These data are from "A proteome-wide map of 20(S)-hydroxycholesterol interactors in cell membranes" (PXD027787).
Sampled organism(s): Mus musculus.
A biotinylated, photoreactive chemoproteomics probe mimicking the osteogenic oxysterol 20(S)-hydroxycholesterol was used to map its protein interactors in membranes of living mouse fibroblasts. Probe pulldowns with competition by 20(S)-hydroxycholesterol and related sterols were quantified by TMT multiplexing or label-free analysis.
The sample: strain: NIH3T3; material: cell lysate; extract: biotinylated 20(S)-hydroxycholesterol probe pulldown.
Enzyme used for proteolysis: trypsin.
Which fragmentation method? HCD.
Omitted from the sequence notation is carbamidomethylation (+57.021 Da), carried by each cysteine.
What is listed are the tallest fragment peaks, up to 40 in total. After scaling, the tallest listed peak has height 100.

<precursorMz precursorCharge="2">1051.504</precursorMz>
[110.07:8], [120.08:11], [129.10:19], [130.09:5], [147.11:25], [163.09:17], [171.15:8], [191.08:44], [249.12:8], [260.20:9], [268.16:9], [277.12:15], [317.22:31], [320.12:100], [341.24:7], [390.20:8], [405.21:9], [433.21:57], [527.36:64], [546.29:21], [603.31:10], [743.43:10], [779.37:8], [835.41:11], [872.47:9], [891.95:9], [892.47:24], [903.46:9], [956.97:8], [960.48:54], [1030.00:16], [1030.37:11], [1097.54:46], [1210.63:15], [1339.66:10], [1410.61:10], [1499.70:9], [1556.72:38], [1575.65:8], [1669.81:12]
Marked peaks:
  147.11 y1
  260.20 y2
  317.22 y3
  527.36 y5
  743.43 y7
  903.46 y8
  960.48 y9
  1097.54 y10
  1210.63 y11
  1339.66 y12
  1499.70 y13
  1556.72 y14
  1669.81 y15
  835.41 y15 2+
  891.95 y16 2+
  191.08 b1
  320.12 b2
  433.21 b3
  546.29 b4
  603.31 b5
  1575.65 b13
  129.10 y1-H2O
  130.09 y1-NH3
  163.09 a1
  405.21 a3
  268.16 internal-PLG
  110.07 imm. H
  120.08 imm. F
Peptide matches:
1) [Carbamyl]-FELLGCELHGCSEPLGLK: very likely, 90%
Modifications: carbamylation on the N-terminus
Calculated mass: 2100.9972 Da
Intensity explained: 83%
Cleavages seen: 15 of 17
Source protein: Lactadherin (Mfge8, P21956)
Position in protein: 298-315
Measured neutral mass: 2100.993 Da